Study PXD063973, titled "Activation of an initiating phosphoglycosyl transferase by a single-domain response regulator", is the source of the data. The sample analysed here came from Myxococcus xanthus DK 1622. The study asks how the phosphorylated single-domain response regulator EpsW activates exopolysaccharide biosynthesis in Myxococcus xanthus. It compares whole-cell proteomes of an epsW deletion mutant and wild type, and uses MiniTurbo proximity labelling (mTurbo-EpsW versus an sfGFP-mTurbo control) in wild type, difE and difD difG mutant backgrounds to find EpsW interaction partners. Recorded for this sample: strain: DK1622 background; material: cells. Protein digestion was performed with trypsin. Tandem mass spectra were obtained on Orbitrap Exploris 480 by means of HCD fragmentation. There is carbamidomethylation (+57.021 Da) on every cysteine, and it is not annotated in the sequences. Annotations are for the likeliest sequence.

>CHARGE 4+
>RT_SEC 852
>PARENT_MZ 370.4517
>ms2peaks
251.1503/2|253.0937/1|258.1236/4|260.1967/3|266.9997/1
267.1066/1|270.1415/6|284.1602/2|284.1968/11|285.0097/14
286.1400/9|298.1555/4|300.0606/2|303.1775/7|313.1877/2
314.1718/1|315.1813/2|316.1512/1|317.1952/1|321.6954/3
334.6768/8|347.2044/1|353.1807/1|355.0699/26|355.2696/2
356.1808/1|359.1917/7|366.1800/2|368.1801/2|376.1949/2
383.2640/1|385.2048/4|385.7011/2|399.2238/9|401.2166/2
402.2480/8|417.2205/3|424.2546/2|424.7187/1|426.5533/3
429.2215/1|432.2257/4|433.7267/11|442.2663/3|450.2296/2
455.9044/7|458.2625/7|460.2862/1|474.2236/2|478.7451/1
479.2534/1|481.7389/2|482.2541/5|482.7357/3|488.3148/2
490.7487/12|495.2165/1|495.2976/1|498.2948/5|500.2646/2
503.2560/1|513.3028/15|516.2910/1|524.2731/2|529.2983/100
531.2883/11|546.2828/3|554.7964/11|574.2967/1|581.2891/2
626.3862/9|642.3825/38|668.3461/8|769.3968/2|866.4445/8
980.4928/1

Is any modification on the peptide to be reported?
The answer is no.

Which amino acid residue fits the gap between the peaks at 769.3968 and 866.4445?
Here the gap is 97.0477, a match for proline (P) with its residue mass of 97.0528.

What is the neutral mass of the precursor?
The expression (m/z − 1.00728) × 4 evaluates to 1477.778 Da.

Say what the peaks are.
y9²⁺ = 490.7487; y10²⁺ = 554.7964; y8²⁺ = 433.7267; y5 = 531.2883; y6 = 668.3461; y8 = 866.4445; y6²⁺ = 334.6768; y4 = 402.2480; y12³⁺ = 455.9044; y3 = 303.1775; y11³⁺ = 432.2257; y7²⁺ = 385.2048; y10-NH3²⁺ = 546.2828; y7 = 769.3968; y7-H2O²⁺ = 376.1949; internal HEV = 366.1800; internal AWKN = 500.2646; y9-H2O²⁺ = 481.7389; y8-H2O²⁺ = 424.7187; internal WKN = 429.2215; y9 = 980.4928

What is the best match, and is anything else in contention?
IAWKNPTHEVAGR, probability 99%
Probable second peptide in the scan: VLAVDPK (2+, m/z 371.23): b3 = 284.1968; y3 = 359.1917; b4 = 383.2640; y4 = 458.2625; b5 = 498.2948; y5 = 529.2983; y6 = 642.3825